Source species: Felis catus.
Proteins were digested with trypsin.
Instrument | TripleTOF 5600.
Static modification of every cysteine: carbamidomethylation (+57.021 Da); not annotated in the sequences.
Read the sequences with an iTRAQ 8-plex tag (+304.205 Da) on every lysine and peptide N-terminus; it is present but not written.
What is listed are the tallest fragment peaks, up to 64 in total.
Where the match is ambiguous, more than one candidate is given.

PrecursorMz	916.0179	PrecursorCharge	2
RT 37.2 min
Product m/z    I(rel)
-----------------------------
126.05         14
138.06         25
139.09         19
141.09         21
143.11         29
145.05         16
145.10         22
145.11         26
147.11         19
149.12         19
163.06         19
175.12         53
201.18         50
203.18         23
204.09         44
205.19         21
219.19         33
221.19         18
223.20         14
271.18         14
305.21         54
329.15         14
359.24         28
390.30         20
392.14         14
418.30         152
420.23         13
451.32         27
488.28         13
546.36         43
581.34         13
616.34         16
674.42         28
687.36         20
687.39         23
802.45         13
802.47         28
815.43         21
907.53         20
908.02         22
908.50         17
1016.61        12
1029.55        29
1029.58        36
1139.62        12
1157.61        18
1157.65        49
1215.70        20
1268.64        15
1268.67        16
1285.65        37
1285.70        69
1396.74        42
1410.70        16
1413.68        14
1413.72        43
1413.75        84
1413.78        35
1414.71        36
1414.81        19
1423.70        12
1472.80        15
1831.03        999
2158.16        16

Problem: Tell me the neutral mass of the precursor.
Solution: The calculation (m/z − 1.00728) × 2 returns 1830.021 Da.

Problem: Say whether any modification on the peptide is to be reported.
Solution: None to report.

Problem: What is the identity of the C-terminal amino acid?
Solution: Arginine, symbol R.

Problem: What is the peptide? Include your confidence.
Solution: LQQQLTQAQEALR
Confidence: confident

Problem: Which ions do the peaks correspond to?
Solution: 418.30 (b(1)) | 1413.75 (y(12)) | 1285.70 (y(11)) | 175.12 (y(1)) | 546.36 (b(2)) | 1396.74 (y(12)-NH3) | 1029.58 (y(9)) | 802.47 (b(4)) | 674.42 (b(3)) | 359.24 (y(3)) | 687.39 (y(6)) | 815.43 (y(7)) | 390.30 (a(1)) | 1215.70 (b(8)) | 1157.61 (y(10)) | 1268.67 (y(11)-NH3) | 616.34 (y(5)) | 1472.80 (b(10)) | 329.15 (int AQE) | 271.18 (y(2)-NH3) | 488.28 (y(4)) | 1016.61 (b(6)) | 1139.62 (y(10)-H2O)